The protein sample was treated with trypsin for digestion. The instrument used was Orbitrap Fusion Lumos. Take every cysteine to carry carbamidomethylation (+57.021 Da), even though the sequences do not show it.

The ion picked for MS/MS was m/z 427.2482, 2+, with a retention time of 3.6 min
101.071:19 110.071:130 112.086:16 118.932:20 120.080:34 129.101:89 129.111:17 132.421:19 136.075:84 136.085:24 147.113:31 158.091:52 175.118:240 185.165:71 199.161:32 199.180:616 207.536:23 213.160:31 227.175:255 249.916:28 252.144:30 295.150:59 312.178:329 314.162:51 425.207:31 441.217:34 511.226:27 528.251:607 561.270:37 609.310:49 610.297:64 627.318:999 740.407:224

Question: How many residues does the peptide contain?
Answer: It has 7 residues.

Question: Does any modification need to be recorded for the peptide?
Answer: No modification to report.

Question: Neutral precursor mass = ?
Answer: Computed: 852.482 Da. Method: (m/z − 1.00728) × 2.

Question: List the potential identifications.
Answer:
#1 LLVSEHR - 99%

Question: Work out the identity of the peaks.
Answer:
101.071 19 ?
110.071 130 immonium H
112.086 16 immonium R-NH3
118.932 20 ?
120.080 34 ?
129.101 89 ?
129.111 17 ?
132.421 19 ?
136.075 84 ?
136.085 24 ?
147.113 31 ?
158.091 52 y1-NH3
175.118 240 y1
185.165 71 int. LV-CO
199.161 32 ?
199.180 616 a2
207.536 23 ?
213.160 31 int. LV
227.175 255 b2
249.916 28 ?
252.144 30 ?
295.150 59 y2-NH3
312.178 329 y2
314.162 51 y5²⁺
425.207 31 ?
441.217 34 y3
511.226 27 y4-NH3
528.251 607 y4
561.270 37 ?
609.310 49 y5-H2O
610.297 64 y5-NH3
627.318 999 y5
740.407 224 y6

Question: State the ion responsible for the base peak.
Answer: Peak at m/z 627.318, assigned y5: the last 5 residues (VSEHR), charge 1+.